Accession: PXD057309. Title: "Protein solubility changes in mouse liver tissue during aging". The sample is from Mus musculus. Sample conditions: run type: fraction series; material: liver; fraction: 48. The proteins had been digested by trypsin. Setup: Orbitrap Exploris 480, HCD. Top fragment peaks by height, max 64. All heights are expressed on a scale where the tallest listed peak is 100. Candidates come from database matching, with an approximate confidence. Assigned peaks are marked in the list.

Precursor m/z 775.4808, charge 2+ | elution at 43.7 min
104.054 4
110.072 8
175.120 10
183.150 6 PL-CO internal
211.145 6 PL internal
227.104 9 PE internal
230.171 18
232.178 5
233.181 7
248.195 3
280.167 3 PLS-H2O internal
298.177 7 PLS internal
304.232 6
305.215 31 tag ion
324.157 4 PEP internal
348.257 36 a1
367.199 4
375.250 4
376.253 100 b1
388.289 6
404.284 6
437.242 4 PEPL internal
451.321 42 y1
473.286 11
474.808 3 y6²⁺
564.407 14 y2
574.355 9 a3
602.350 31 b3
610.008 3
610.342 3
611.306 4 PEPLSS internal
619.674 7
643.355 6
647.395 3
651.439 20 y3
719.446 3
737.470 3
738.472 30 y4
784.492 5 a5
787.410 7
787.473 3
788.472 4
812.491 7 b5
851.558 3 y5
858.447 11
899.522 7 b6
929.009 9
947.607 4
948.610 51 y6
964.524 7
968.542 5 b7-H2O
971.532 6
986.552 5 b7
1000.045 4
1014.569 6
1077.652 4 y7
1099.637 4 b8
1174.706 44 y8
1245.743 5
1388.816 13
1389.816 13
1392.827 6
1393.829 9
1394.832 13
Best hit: (+304.21)-APEPLSSLK(+304.21)
P(correct): 99%
Alternatives: none found
PTMs: a TMTpro tag on the N-terminus and a TMTpro tag on K9; Chemical formula: C58[13C]14H122N12[15N]4O20; Calculated monoisotopic mass: 1548.9372 Da; Mass error: +6.3 ppm; Share of listed intensity explained: 67%; Bonds covered: 8 of 8; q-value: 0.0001; Source protein: CCR4-NOT transcription complex subunit 3 (Cnot3, Q8K0V4); Location: 534-542; Organism: Mus musculus; Residues the ladder does not order: none